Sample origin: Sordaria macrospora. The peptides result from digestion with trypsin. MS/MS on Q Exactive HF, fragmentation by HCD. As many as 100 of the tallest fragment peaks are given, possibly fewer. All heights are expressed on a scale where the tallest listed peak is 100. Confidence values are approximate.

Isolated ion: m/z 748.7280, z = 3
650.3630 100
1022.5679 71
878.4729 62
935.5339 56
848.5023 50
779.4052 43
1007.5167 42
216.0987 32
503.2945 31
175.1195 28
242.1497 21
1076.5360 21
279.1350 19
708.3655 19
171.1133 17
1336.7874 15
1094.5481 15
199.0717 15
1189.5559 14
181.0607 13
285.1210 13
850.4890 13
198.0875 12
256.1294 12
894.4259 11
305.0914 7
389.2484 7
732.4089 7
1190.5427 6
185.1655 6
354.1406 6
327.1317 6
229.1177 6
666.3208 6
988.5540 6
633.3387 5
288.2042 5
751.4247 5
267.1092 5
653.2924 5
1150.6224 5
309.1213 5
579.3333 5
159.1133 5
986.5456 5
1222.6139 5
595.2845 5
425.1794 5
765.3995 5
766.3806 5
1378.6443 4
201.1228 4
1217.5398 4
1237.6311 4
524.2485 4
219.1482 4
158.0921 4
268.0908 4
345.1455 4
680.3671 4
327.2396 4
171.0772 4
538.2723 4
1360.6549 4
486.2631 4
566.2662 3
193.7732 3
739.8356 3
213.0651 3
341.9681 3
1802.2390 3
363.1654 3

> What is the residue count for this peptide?
Peptide length = 21 residues.

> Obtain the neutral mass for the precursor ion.
Mass (neutral) 2243.162 Da, computed as (m/z − 1.00728) × 3.

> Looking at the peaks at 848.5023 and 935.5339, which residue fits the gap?
The difference is 87.0316, which corresponds to serine (S), residue mass 87.0320.

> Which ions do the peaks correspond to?
175.1195 -> y1+, 288.2042 -> y2+, 389.2484 -> y3+, 503.2945 -> y4+, 650.3630 -> y5+, 848.5023 -> y7+, 935.5339 -> y8+, 1022.5679 -> y9+, 1150.6224 -> y10+, 171.1133 -> b2+, 242.1497 -> b3+, 579.3333 -> b6+, 708.3655 -> b7+, 779.4052 -> b8+, 878.4729 -> b9+, 1007.5167 -> b10+, 1094.5481 -> b11+, 1222.6139 -> b12+, 158.0921 -> y1-NH3+, 486.2631 -> y4-NH3+, 633.3387 -> y5-NH3+, 732.4089 -> y6-NH3+, 1076.5360 -> b11-H2O+, 198.0875 -> int SQ-H2O, 201.1228 -> int LS, 216.0987 -> int SQ, 229.1177 -> int VE, 267.1092 -> int HE, 354.1406 -> int SHE, 363.1654 -> int FNT, 425.1794 -> int SHEA

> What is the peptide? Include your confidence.
LGALSHEAVESQSSVVFNTLR, probability 99%